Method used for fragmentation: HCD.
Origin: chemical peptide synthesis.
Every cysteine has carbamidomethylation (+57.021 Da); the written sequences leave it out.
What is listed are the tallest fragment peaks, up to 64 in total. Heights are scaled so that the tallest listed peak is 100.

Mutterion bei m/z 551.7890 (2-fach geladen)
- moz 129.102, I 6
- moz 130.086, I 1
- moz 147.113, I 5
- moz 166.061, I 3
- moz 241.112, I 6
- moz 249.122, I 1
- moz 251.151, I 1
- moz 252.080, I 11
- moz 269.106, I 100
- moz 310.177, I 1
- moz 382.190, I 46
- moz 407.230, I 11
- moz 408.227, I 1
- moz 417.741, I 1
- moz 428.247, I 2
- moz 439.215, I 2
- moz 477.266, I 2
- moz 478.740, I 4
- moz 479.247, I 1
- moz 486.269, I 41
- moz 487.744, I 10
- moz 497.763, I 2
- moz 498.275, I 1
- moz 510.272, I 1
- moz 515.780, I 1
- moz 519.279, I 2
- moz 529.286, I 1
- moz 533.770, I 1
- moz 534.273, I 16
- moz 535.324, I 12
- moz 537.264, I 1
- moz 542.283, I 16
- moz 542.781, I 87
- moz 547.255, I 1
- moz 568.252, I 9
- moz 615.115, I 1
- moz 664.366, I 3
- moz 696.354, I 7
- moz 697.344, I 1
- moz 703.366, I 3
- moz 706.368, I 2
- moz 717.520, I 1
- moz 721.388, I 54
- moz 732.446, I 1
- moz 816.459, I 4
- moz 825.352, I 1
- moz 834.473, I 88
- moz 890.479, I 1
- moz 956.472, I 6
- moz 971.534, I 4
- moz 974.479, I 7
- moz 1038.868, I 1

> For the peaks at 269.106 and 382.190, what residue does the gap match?
Observed 113.084, residue mass 113.084, matched to leucine or isoleucine (L/I).

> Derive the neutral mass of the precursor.
1101.563 Da = 2 × (m/z − 1.00728).

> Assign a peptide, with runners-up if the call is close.
MHIGEKPYK - very strong, 99%

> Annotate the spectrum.
b2 at 269.106, y7 at 834.473, prec-H2O^2+ at 542.781, y6 at 721.388, b3 at 382.190, y8^2+ at 486.269, y4 at 535.324, y3 at 407.230, b5 at 568.252, b6 at 696.354, b8 at 956.472, y1-H2O at 129.102, a2 at 241.112, y1 at 147.113, y8 at 971.534, b8^2+ at 478.740, y7-H2O at 816.459, y5 at 664.366, b4 at 439.215, y8-H2O^2+ at 477.266, y2 at 310.177, y1-NH3 at 130.086, y7^2+ at 417.741, internal HI at 251.151

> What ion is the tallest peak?
m/z 269.106 is due to b2, that is, the first 2 residues (MH), charge 1+.

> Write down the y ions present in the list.
y1, y2, y3, y4, y5, y6, y7 and y8.